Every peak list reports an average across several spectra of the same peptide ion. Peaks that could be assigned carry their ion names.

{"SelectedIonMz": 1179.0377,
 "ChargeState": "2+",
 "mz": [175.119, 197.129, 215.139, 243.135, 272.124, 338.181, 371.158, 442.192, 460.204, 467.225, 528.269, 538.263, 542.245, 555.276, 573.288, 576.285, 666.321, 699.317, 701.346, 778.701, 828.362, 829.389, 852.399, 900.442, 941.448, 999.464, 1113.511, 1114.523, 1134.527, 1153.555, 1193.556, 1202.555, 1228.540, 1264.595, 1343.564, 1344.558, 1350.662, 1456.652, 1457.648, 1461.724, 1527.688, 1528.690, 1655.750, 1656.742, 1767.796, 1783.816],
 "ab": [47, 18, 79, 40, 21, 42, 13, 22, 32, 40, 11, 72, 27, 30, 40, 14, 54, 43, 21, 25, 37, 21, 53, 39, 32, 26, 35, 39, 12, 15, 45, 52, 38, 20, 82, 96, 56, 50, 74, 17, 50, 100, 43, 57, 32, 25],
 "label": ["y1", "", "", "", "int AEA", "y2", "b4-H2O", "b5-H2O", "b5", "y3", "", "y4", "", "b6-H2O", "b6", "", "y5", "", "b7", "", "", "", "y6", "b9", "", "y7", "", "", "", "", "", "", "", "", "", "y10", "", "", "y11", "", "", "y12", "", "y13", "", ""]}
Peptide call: TSAEALQQAIDDN[+0.9840]FWQAEYR (very high)
Chemical formula: C103H149N27O37 | Monoisotopic mass: 2356.0608 Da | Bonds covered: 13 of 19 | Source protein: NAD-dependent malic enzyme (maeA, P26616)

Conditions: Organism(s): Escherichia coli. The data were collected using HCD fragmentation.